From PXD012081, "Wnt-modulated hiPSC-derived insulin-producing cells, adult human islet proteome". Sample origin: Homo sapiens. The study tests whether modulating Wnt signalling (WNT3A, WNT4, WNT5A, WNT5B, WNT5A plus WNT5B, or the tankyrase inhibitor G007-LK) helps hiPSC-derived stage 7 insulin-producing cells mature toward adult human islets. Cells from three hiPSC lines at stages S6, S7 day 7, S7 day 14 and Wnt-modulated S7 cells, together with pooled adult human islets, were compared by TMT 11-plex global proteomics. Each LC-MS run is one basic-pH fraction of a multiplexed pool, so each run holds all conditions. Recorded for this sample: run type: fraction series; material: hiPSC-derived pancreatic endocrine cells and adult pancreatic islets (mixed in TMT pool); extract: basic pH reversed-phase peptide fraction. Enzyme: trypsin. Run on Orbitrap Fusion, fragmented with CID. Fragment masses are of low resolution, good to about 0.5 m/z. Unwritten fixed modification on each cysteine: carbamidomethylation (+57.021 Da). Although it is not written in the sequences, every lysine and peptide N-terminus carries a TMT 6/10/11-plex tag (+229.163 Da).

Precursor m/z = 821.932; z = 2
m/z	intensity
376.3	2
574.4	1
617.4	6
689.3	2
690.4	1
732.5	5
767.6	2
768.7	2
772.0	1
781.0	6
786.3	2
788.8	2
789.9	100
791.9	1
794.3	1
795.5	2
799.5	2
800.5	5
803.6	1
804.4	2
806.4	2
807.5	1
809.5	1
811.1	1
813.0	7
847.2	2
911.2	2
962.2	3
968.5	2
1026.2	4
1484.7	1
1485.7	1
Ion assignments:
y3	617.4
y4	732.5
b6	911.2
b7	1026.2
prec-18^2+	813.0
Sequence: TGFNM[Oxidation]DDLQK 0.90
Molecular formula: C65[13C]8H117N15[15N]2O23S
Backbone bonds with an ion: 2 of 9
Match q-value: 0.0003
Taxon: Homo sapiens
Neutral mass: 1641.849 Da